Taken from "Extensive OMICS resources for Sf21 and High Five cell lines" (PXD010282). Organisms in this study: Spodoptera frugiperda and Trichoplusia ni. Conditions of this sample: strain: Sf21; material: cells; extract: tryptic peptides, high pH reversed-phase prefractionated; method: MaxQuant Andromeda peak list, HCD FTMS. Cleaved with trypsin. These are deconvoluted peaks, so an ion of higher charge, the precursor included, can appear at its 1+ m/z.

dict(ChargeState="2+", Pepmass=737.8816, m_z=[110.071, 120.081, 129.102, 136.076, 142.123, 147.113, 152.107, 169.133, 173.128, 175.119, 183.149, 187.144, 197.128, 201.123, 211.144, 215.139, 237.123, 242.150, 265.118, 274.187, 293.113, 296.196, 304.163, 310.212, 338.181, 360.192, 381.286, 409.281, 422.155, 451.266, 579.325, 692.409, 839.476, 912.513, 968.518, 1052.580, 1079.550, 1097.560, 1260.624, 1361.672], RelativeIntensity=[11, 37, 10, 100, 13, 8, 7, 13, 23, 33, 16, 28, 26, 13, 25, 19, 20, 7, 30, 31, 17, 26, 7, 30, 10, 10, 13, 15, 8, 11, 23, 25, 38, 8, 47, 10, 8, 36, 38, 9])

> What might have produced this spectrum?
1. LTYEEFIQLYR [confident, 99%]

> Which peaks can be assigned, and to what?
mz,ion
120.081,imm. F
136.076,imm. Y
175.119,y1
187.144,a2
197.128,b2-H2O
215.139,b2
237.123,TY-CO internal
242.150,IQ internal
265.118,TY internal
293.113,YE internal
338.181,y2
360.192,b3-H2O
422.155,YEE internal
451.266,y3
579.325,y4
692.409,y5
839.476,y6
968.518,y7
1079.550,y8-H2O
1097.560,y8
1260.624,y9
1361.672,y10